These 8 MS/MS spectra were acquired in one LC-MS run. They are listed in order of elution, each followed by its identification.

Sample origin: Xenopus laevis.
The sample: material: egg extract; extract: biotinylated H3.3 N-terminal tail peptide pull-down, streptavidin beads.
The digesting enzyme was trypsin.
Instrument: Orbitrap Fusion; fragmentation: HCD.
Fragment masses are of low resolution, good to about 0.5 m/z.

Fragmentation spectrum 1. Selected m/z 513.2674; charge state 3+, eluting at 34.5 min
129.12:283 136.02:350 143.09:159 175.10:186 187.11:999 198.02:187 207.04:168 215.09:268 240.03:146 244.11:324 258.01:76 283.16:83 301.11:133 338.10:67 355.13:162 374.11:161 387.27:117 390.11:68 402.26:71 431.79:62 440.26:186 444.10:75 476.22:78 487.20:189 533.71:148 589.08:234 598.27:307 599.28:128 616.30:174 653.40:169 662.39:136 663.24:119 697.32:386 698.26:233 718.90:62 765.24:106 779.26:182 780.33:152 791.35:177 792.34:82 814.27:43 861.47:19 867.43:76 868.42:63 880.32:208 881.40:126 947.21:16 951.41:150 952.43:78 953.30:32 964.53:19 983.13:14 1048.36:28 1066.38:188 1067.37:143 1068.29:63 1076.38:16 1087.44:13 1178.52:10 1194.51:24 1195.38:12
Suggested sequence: TLEQDATYEIAKR
Confidence in the match: near certain
Explained peaks:
129.12 283 ?
136.02 350 immonium Y
143.09 159 ?
175.10 186 y1
187.11 999 a2
198.02 187 ?
207.04 168 ?
215.09 268 b2
240.03 146 ?
244.11 324 y4²⁺
258.01 76 ?
283.16 83 ?
301.11 133 ?
338.10 67 ?
355.13 162 ?
374.11 161 y3
387.27 117 ?
390.11 68 y6²⁺
402.26 71 ?
431.79 62 y7-H2O²⁺
440.26 186 ?
444.10 75 a4
476.22 78 y8²⁺
487.20 189 y4
533.71 148 y9²⁺
589.08 234 ?
598.27 307 y10²⁺ or y5-H2O
599.28 128 ?
616.30 174 y5
653.40 169 y11-H2O²⁺
662.39 136 y11²⁺
663.24 119 ?
697.32 386 ?
698.26 233 ?
718.90 62 y12²⁺
765.24 106 ?
779.26 182 y6
780.33 152 ?
791.35 177 ?
792.34 82 ?
814.27 43 ?
861.47 19 ?
867.43 76 ?
868.42 63 ?
880.32 208 y7
881.40 126 y7 M+1
947.21 16 ?
951.41 150 y8
952.43 78 y8 M+1
953.30 32 ?
964.53 19 ?
983.13 14 ?
1048.36 28 y9-H2O
1066.38 188 y9
1067.37 143 y9 M+1
1068.29 63 ?
1076.38 16 ?
1087.44 13 ?
1178.52 10 ?
1194.51 24 y10
1195.38 12 y10 M+1

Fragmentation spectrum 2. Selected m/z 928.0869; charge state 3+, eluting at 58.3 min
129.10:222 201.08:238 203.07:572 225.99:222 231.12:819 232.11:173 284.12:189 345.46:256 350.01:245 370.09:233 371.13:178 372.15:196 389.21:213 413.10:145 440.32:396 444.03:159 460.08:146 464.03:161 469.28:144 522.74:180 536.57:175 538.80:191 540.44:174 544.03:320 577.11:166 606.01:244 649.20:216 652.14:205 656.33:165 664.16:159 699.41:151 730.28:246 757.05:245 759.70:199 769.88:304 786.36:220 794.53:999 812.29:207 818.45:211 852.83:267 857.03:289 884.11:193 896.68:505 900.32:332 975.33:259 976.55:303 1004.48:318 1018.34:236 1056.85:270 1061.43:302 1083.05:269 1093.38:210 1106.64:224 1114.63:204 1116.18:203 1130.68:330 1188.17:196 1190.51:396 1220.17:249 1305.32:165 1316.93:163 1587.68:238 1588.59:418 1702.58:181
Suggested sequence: TEISGSLSASFDPSVNSQSNTEMEHK
Confidence in the match: very likely
Explained peaks:
129.10 222 y1-H2O
201.08 238 ?
203.07 572 a2
225.99 222 ?
231.12 819 b2
232.11 173 ?
284.12 189 y2
345.46 256 ?
350.01 245 ?
370.09 233 ?
371.13 178 ?
372.15 196 ?
389.21 213 ?
413.10 145 y3
440.32 396 ?
444.03 159 ?
460.08 146 ?
464.03 161 ?
469.28 144 ?
522.74 180 ?
536.57 175 ?
538.80 191 ?
540.44 174 ?
544.03 320 y4
577.11 166 ?
606.01 244 ?
649.20 216 ?
652.14 205 ?
656.33 165 y5-NH3
664.16 159 ?
699.41 151 ?
730.28 246 ?
757.05 245 ?
759.70 199 ?
769.88 304 ?
786.36 220 ?
794.53 999 y14²⁺
812.29 207 ?
818.45 211 a9
852.83 267 ?
857.03 289 ?
884.11 193 ?
896.68 505 ?
900.32 332 ?
975.33 259 y8
976.55 303 ?
1004.48 318 y18²⁺
1018.34 236 ?
1056.85 270 ?
1061.43 302 ?
1083.05 269 ?
1093.38 210 ?
1106.64 224 ?
1114.63 204 ?
1116.18 203 ?
1130.68 330 ?
1188.17 196 ?
1190.51 396 y10
1220.17 249 y23²⁺
1305.32 165 ?
1316.93 163 ?
1587.68 238 y14
1588.59 418 ?
1702.58 181 y15

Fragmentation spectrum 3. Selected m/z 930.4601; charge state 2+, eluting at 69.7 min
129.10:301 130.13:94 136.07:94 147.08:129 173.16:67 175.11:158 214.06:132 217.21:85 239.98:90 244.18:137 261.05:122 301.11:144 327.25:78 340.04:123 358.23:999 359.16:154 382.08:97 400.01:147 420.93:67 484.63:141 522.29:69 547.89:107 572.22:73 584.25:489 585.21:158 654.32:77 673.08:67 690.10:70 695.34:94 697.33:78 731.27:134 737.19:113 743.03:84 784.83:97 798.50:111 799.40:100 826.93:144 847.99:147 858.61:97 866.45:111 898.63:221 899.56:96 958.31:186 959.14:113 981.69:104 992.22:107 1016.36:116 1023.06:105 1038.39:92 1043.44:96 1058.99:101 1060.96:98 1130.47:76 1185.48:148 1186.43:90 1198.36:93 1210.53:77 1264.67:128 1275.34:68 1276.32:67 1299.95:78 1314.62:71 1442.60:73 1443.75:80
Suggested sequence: SSGSVQENLNLFPEPGGK
Confidence in the match: near certain
Explained peaks:
129.10 301 y1-H2O
130.13 94 ?
136.07 94 ?
147.08 129 y1 or a2
173.16 67 ?
175.11 158 b2
214.06 132 b3-H2O
217.21 85 ?
239.98 90 ?
244.18 137 ?
261.05 122 y3
301.11 144 b4-H2O
327.25 78 ?
340.04 123 y4-H2O
358.23 999 y4
359.16 154 y4 M+1
382.08 97 ?
400.01 147 b5-H2O
420.93 67 ?
484.63 141 ?
522.29 69 ?
547.89 107 ?
572.22 73 ?
584.25 489 y6
585.21 158 y6 M+1
654.32 77 ?
673.08 67 ?
690.10 70 ?
695.34 94 ?
697.33 78 ?
731.27 134 y7
737.19 113 ?
743.03 84 ?
784.83 97 ?
798.50 111 ?
799.40 100 ?
826.93 144 ?
847.99 147 ?
858.61 97 ?
866.45 111 ?
898.63 221 ?
899.56 96 ?
958.31 186 y9
959.14 113 y9 M+1
981.69 104 ?
992.22 107 ?
1016.36 116 b10
1023.06 105 ?
1038.39 92 ?
1043.44 96 ?
1058.99 101 ?
1060.96 98 ?
1130.47 76 ?
1185.48 148 y11
1186.43 90 y11 M+1
1198.36 93 ?
1210.53 77 ?
1264.67 128 ?
1275.34 68 ?
1276.32 67 ?
1299.95 78 ?
1314.62 71 y12
1442.60 73 y13
1443.75 80 y13 M+1

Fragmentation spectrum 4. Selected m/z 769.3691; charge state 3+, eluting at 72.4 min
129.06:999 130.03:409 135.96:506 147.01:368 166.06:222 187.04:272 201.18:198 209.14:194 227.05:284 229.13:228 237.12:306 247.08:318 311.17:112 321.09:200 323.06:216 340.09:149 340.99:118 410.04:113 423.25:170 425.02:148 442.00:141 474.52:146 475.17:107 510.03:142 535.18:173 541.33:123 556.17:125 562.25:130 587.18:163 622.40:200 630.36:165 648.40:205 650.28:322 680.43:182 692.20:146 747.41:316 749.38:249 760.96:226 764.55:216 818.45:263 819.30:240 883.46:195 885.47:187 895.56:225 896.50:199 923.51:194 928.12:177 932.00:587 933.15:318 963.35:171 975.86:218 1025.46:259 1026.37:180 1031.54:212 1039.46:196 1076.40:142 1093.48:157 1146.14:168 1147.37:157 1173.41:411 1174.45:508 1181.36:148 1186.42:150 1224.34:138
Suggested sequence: NNQSPEFSTKPIVDYYFEK
Confidence in the match: near certain
Explained peaks:
129.06 999 y1-H2O
130.03 409 ?
135.96 506 immonium Y
147.01 368 y1
166.06 222 ?
187.04 272 ?
201.18 198 a2
209.14 194 ?
227.05 284 ?
229.13 228 b2
237.12 306 ?
247.08 318 ?
311.17 112 ?
321.09 200 ?
323.06 216 ?
340.09 149 b3-NH3
340.99 118 ?
410.04 113 ?
423.25 170 y3
425.02 148 ?
442.00 141 ?
474.52 146 ?
475.17 107 ?
510.03 142 ?
535.18 173 ?
541.33 123 b5
556.17 125 ?
562.25 130 ?
587.18 163 y9²⁺
622.40 200 ?
630.36 165 ?
648.40 205 ?
650.28 322 ?
680.43 182 ?
692.20 146 ?
747.41 316 ?
749.38 249 y5
760.96 226 ?
764.55 216 ?
818.45 263 ?
819.30 240 ?
883.46 195 y14²⁺
885.47 187 ?
895.56 225 ?
896.50 199 ?
923.51 194 ?
928.12 177 ?
932.00 587 y15²⁺
933.15 318 ?
963.35 171 y7
975.86 218 y16²⁺
1025.46 259 ?
1026.37 180 ?
1031.54 212 ?
1039.46 196 y17²⁺
1076.40 142 y8
1093.48 157 ?
1146.14 168 ?
1147.37 157 ?
1173.41 411 y9
1174.45 508 ?
1181.36 148 ?
1186.42 150 ?
1224.34 138 ?

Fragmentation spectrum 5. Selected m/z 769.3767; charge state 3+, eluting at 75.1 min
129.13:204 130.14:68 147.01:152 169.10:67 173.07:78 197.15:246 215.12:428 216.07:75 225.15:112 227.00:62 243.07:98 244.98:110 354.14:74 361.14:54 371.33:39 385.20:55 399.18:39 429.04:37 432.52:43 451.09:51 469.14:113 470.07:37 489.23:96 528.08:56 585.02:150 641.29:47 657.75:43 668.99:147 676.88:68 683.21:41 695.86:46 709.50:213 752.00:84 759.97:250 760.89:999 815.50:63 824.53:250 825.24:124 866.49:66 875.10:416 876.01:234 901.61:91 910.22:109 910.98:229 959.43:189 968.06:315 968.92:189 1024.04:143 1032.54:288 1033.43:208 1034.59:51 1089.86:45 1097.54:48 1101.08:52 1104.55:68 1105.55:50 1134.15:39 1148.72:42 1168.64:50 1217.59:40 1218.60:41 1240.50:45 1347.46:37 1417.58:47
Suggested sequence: ELEDATETAEIMNREVNTLK
Confidence in the match: near certain
Explained peaks:
129.13 204 y1-H2O
130.14 68 ?
147.01 152 y1
169.10 67 ?
173.07 78 ?
197.15 246 ?
215.12 428 a2
216.07 75 ?
225.15 112 b2-H2O
227.00 62 ?
243.07 98 b2
244.98 110 ?
354.14 74 b3-H2O
361.14 54 y3
371.33 39 ?
385.20 55 ?
399.18 39 ?
429.04 37 ?
432.52 43 ?
451.09 51 ?
469.14 113 b4-H2O
470.07 37 b4-H2O M+1
489.23 96 ?
528.08 56 ?
585.02 150 ?
641.29 47 b6-H2O
657.75 43 ?
668.99 147 ?
676.88 68 ?
683.21 41 ?
695.86 46 ?
709.50 213 y12²⁺
752.00 84 ?
759.97 250 y13²⁺
760.89 999 ?
815.50 63 y14-H2O²⁺
824.53 250 y14²⁺
825.24 124 ?
866.49 66 ?
875.10 416 y15²⁺
876.01 234 ?
901.61 91 y16-H2O²⁺
910.22 109 y16²⁺
910.98 229 ?
959.43 189 y17-NH3²⁺ or y17-H2O²⁺
968.06 315 y17²⁺
968.92 189 ?
1024.04 143 ?
1032.54 288 y18²⁺
1033.43 208 ?
1034.59 51 ?
1089.86 45 ?
1097.54 48 ?
1101.08 52 ?
1104.55 68 y9
1105.55 50 y9 M+1
1134.15 39 ?
1148.72 42 ?
1168.64 50 ?
1217.59 40 y10
1218.60 41 ?
1240.50 45 ?
1347.46 37 ?
1417.58 47 y12

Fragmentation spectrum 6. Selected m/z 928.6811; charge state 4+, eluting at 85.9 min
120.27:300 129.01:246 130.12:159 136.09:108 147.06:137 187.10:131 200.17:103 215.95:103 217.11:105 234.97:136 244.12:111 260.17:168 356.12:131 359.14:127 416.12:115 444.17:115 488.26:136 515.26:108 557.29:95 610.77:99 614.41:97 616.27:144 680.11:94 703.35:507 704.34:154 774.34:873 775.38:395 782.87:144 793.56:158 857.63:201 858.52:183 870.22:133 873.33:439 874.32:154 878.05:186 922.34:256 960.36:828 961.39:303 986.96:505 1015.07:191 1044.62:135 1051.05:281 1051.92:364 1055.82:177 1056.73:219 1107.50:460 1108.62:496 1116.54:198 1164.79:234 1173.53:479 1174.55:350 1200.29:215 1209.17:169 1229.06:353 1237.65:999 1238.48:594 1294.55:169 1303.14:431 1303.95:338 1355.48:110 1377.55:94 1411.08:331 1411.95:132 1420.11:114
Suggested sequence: IADKELTDRNWDQEEEEEDAGMFSVASQEVLK
Confidence in the match: near certain
Explained peaks:
120.27 300 immonium F
129.01 246 y1-H2O
130.12 159 ?
136.09 108 ?
147.06 137 y1
187.10 131 ?
200.17 103 ?
215.95 103 ?
217.11 105 ?
234.97 136 ?
244.12 111 ?
260.17 168 y2
356.12 131 ?
359.14 127 y3
416.12 115 ?
444.17 115 ?
488.26 136 y4
515.26 108 ?
557.29 95 b5
610.77 99 ?
614.41 97 ?
616.27 144 y5
680.11 94 ?
703.35 507 y6
704.34 154 y6 M+1
774.34 873 y7
775.38 395 y7 M+1
782.87 144 b19³⁺
793.56 158 b13²⁺
857.63 201 ?
858.52 183 ?
870.22 133 y16²⁺
873.33 439 y8
874.32 154 y8 M+1
878.05 186 ?
922.34 256 b15²⁺
960.36 828 y9
961.39 303 y9 M+1
986.96 505 b16²⁺
1015.07 191 ?
1044.62 135 ?
1051.05 281 ?
1051.92 364 b17²⁺
1055.82 177 ?
1056.73 219 ?
1107.50 460 y10
1108.62 496 ?
1116.54 198 ?
1164.79 234 ?
1173.53 479 b19²⁺
1174.55 350 ?
1200.29 215 ?
1209.17 169 b20²⁺
1229.06 353 ?
1237.65 999 b21²⁺
1238.48 594 ?
1294.55 169 ?
1303.14 431 b22²⁺
1303.95 338 ?
1355.48 110 ?
1377.55 94 ?
1411.08 331 b24-H2O²⁺
1411.95 132 ?
1420.11 114 b24²⁺

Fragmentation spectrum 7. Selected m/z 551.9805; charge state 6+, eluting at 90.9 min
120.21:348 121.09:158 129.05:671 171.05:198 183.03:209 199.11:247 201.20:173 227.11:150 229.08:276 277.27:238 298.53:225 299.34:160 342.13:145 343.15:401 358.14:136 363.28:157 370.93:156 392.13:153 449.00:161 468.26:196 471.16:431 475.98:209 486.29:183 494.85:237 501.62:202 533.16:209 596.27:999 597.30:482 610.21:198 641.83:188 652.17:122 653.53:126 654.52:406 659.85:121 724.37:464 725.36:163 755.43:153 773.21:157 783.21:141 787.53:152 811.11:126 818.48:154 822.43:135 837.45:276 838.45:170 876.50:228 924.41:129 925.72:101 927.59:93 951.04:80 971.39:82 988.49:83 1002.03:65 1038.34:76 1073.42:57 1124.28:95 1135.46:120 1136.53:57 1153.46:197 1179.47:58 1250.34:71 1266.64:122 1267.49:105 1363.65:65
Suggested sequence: IGILHENFQTLKLEDTFEDIIIKPPVRK
Confidence in the match: very likely
Explained peaks:
120.21 348 immonium F
121.09 158 ?
129.05 671 y1-H2O
171.05 198 b2
183.03 209 ?
199.11 247 ?
201.20 173 ?
227.11 150 ?
229.08 276 ?
277.27 238 ?
298.53 225 ?
299.34 160 ?
342.13 145 ?
343.15 401 ?
358.14 136 ?
363.28 157 ?
370.93 156 ?
392.13 153 ?
449.00 161 ?
468.26 196 ?
471.16 431 ?
475.98 209 y8²⁺
486.29 183 ?
494.85 237 ?
501.62 202 ?
533.16 209 ?
596.27 999 y5
597.30 482 y5 M+1
610.21 198 ?
641.83 188 ?
652.17 122 ?
653.53 126 ?
654.52 406 y11²⁺
659.85 121 ?
724.37 464 y6
725.36 163 y6 M+1
755.43 153 ?
773.21 157 ?
783.21 141 ?
787.53 152 ?
811.11 126 ?
818.48 154 ?
822.43 135 ?
837.45 276 y7
838.45 170 y7 M+1
876.50 228 b15²⁺
924.41 129 b8
925.72 101 ?
927.59 93 ?
951.04 80 ?
971.39 82 ?
988.49 83 ?
1002.03 65 ?
1038.34 76 ?
1073.42 57 ?
1124.28 95 ?
1135.46 120 b10-H2O
1136.53 57 ?
1153.46 197 b10
1179.47 58 b20²⁺
1250.34 71 ?
1266.64 122 b11
1267.49 105 b11 M+1
1363.65 65 ?

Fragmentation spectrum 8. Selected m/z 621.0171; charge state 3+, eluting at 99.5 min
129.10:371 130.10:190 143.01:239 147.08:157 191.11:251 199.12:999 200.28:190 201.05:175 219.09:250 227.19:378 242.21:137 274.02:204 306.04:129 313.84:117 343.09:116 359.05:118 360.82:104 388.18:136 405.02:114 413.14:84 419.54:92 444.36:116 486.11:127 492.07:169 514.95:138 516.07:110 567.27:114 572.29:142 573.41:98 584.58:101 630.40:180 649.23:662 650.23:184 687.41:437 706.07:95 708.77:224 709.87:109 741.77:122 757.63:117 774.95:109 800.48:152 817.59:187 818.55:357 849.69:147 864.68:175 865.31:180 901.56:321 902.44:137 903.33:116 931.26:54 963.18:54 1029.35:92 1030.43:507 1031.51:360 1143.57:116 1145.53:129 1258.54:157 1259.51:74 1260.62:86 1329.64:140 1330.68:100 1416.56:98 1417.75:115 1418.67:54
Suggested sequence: ILSMSADIETIGEILKK
Confidence in the match: near certain
Explained peaks:
129.10 371 y1-H2O
130.10 190 ?
143.01 239 ?
147.08 157 y1
191.11 251 ?
199.12 999 a2
200.28 190 ?
201.05 175 ?
219.09 250 ?
227.19 378 b2
242.21 137 ?
274.02 204 ?
306.04 129 ?
313.84 117 ?
343.09 116 ?
359.05 118 ?
360.82 104 ?
388.18 136 y3
405.02 114 ?
413.14 84 ?
419.54 92 ?
444.36 116 ?
486.11 127 ?
492.07 169 ?
514.95 138 ?
516.07 110 ?
567.27 114 ?
572.29 142 y10²⁺
573.41 98 ?
584.58 101 ?
630.40 180 y5
649.23 662 ?
650.23 184 ?
687.41 437 y6
706.07 95 ?
708.77 224 y13²⁺
709.87 109 ?
741.77 122 ?
757.63 117 ?
774.95 109 ?
800.48 152 y7
817.59 187 ?
818.55 357 ?
849.69 147 ?
864.68 175 ?
865.31 180 ?
901.56 321 y8
902.44 137 y8 M+1
903.33 116 ?
931.26 54 ?
963.18 54 ?
1029.35 92 ?
1030.43 507 y9
1031.51 360 y9 M+1
1143.57 116 y10
1145.53 129 ?
1258.54 157 ?
1259.51 74 ?
1260.62 86 ?
1329.64 140 y12
1330.68 100 y12 M+1
1416.56 98 ?
1417.75 115 ?
1418.67 54 ?